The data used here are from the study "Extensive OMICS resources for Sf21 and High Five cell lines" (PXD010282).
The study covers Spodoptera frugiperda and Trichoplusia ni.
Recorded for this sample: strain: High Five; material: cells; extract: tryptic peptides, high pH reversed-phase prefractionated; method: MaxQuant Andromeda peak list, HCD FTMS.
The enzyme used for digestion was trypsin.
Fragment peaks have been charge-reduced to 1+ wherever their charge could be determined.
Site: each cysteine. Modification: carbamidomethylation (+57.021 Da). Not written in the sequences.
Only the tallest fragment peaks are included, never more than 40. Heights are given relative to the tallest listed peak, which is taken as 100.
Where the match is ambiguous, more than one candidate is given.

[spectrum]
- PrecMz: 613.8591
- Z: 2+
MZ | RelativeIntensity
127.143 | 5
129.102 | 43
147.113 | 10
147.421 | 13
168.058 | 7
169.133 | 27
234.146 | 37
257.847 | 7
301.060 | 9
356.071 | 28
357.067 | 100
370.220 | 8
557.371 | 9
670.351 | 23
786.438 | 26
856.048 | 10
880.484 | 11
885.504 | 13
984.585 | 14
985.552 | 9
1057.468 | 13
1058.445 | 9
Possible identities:
- KNVVDNPLISK	99%
Calculated mass: 1225.7030 Da; Precursor mass error: +0.5 ppm; Intensity explained: 43%; Backbone bonds with an ion: 7 of 10; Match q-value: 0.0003; Protein: Uncharacterized protein LOC113503664 (LOC113503664, A0A7E5WL72); Observed mass: 1225.704 Da
Annotated peaks: 129.102 -> y1-H2O; 147.113 -> y1; 234.146 -> y2; 557.371 -> y5; 670.351 -> b6; 786.438 -> y7; 880.484 -> b8; 885.504 -> y8; 984.585 -> y9